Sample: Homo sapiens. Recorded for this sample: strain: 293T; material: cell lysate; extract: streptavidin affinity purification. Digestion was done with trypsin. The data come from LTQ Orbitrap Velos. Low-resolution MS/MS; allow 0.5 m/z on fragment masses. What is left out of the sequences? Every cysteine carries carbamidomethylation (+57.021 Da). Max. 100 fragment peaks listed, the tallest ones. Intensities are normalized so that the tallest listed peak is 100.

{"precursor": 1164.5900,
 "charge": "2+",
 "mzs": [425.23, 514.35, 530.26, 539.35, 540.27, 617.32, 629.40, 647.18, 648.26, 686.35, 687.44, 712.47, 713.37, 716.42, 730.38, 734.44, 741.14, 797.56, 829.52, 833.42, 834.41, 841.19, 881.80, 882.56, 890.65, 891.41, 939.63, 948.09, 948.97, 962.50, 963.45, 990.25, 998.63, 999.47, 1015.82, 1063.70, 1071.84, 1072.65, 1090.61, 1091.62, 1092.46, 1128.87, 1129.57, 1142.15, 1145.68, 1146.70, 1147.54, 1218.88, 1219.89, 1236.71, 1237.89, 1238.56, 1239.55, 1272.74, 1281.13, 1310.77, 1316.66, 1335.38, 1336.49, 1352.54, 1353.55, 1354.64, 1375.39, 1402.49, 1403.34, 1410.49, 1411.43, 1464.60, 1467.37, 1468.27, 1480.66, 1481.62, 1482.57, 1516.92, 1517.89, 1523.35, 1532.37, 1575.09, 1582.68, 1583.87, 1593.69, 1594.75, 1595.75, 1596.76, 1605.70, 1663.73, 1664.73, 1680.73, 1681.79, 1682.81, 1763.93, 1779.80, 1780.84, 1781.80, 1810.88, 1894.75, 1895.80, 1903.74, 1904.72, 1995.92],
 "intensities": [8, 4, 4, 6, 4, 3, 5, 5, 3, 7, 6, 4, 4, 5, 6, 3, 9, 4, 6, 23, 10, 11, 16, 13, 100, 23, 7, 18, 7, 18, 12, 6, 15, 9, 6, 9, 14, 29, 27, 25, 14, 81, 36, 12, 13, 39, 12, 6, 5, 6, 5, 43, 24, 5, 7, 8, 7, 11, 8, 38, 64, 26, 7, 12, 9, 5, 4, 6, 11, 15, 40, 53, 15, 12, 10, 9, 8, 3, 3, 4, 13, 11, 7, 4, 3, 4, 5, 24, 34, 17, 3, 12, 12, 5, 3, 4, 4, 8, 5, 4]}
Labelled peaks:
| m/z | ion |
|---|---|
| 425.23 | y(3) |
| 539.35 | y(4) |
| 686.35 | y(5) |
| 833.42 | y(6) |
| 962.50 | y(7) |
| 1238.56 | y(9) |
| 1353.55 | y(10) |
| 1481.62 | y(11) |
| 1594.75 | y(12) |
| 1681.79 | y(13) |
| 1780.84 | y(14) |
| 890.65 | y(14)^2 |
| 647.18 | b(6) |
| 734.44 | b(7) |
| 1090.61 | b(10) |
| 1903.74 | b(16) |
| 1464.60 | y(11)-17 |
| 1663.73 | y(13)-18 |
| 1664.73 | y(13)-17 |
| 1763.93 | y(14)-17 |
| 1063.70 | y(17)-18^2 |
| 530.26 | b(5)-18 |
| 629.40 | b(6)-18 |
| 716.42 | b(7)-18 |
| 829.52 | b(8)-18 |
| 1072.65 | y(17)^2 or b(10)-18 |
| 834.41 | y(6) M+1 |
| 963.45 | y(7) M+1 |
| 1239.55 | y(9) M+1 |
| 1354.64 | y(10) M+1 |
| 1482.57 | y(11) M+1 |
| 1595.75 | y(12) M+1 |
| 1682.81 | y(13) M+1 |
| 1781.80 | y(14) M+1 |
| 1904.72 | b(16) M+1 |
Peptide call: LAFTDVSIKN(+0.98)FEEFFNLHR (prob. 80%); or LAFTDVSIKNFEEFFN(+0.98)LHR (prob. 15%)
From protein: Interferon-induced GTP-binding protein Mx1 (MX1, P20591); Location: 482-500; Taxon: Homo sapiens